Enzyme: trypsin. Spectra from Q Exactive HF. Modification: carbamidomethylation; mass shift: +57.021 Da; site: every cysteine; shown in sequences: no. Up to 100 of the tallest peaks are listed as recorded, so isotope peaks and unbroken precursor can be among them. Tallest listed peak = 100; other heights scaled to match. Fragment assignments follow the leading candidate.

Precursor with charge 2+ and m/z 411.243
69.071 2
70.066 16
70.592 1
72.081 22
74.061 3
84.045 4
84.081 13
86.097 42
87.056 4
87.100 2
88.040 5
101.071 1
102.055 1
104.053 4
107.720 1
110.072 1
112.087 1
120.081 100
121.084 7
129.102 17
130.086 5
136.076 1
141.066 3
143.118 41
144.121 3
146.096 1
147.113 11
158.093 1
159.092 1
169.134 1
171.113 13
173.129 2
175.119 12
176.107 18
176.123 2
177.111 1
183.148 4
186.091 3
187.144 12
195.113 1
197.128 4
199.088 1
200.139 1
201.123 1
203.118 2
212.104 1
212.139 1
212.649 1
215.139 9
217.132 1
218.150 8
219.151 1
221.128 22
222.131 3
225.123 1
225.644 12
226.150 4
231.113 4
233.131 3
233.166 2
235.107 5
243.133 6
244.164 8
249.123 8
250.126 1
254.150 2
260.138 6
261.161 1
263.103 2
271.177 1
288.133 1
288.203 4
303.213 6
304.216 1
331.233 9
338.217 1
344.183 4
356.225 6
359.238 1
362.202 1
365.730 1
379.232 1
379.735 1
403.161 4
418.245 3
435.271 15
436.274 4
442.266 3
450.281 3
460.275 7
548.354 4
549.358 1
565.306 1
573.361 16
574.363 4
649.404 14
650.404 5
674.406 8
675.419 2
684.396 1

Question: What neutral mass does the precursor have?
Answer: The value is 820.471 Da, the product of (m/z − 1.00728) and 2.

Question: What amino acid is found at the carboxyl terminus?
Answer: Lysine, i.e. K.

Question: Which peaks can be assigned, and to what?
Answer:
y1 +K 147.113
y2 +A 218.150
y3 +L 331.233
y4 +E 460.275
y5 +L 573.361
y6 +T 674.406
b2 +FT 249.123
y1-H2O 129.102
y1-NH3 130.086
y2-H2O 200.139
y2-NH3 201.123
y4-H2O 442.266
b2-H2O 231.113
a2 221.128
TL-CO internal 187.144
TL-H2O internal 197.128
TL internal 215.139
LE-H2O internal 225.123
LE internal 243.133
TLE internal 344.183
T immonium 74.061
E-H2O immonium 84.045
K-NH3 immonium 84.081
L/I immonium 86.097
E immonium 102.055
F immonium 120.081
L/I immonium M+1 87.100
F immonium M+1 121.084
y2 M+1 219.151
a2 M+1 222.131
b2 M+1 250.126
y5 M+1 574.363

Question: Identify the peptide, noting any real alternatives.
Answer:
* FTLELAK, secure

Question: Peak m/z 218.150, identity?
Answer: The annotation at m/z 218.150 is y2, which stands for the last 2 residues (AK), charge 1+.

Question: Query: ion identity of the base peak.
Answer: The peak at m/z 120.081 belongs to F immonium, i.e. the immonium ion of phenylalanine.